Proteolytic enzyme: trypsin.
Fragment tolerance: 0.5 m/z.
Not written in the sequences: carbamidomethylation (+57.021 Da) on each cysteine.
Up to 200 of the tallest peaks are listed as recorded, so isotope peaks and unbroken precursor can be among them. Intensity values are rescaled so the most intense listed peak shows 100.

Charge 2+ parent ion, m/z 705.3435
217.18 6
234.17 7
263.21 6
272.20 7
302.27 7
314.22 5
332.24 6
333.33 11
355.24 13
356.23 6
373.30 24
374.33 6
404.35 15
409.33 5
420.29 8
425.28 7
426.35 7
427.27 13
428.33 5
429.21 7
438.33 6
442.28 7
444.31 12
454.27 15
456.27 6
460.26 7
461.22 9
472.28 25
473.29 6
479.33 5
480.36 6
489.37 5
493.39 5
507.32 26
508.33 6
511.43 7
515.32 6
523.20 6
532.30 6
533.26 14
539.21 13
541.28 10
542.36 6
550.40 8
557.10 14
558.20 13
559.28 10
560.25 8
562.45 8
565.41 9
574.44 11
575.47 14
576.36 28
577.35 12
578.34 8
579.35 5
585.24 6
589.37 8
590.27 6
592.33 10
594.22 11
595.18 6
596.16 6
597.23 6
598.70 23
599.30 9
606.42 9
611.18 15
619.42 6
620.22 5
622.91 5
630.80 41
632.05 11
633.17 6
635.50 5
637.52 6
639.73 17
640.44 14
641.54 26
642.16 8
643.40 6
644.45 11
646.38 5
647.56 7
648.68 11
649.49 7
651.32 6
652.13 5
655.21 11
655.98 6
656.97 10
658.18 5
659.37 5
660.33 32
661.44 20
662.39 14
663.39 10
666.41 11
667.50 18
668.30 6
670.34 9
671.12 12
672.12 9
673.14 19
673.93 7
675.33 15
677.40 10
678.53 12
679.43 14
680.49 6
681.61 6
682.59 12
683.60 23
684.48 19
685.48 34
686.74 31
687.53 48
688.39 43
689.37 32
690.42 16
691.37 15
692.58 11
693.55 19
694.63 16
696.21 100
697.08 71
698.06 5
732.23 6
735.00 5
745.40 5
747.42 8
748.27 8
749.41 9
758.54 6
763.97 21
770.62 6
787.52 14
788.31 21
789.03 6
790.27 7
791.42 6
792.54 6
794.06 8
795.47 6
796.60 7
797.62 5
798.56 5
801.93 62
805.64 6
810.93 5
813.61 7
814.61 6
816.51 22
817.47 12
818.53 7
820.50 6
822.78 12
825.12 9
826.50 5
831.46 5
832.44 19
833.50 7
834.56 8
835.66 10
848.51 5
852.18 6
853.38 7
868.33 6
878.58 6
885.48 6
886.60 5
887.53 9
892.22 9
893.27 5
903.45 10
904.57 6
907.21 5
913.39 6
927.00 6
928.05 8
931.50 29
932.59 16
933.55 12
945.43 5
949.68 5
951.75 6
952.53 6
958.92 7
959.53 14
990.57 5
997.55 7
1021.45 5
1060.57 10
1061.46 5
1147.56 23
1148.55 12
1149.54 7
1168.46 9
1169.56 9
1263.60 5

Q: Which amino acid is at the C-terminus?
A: K, that is, lysine.

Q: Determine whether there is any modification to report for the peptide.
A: No modification to report.

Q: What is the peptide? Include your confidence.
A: FDSEDLPVSTATK (confidence 0.99)

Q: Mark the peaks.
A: b2 263.21; y4 420.29; b4-H2O 461.22; b4 479.33; y5 507.32; y5 isotope 508.33; y11++ 574.44; b5 594.22; b5 isotope 595.18; y6 606.42; parent-H2O++ 696.21; y8 816.51; y8 isotope 817.47; b8-H2O 885.48; b8 903.45; b8 isotope 904.57; y9 931.50; y9 isotope 932.59; b9 990.57; y10 1060.57; y10 isotope 1061.46; y11 1147.56; y11 isotope 1148.55; b12 1263.60

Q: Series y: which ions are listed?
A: y4, y5, y6, y8, y9, y10 and y11.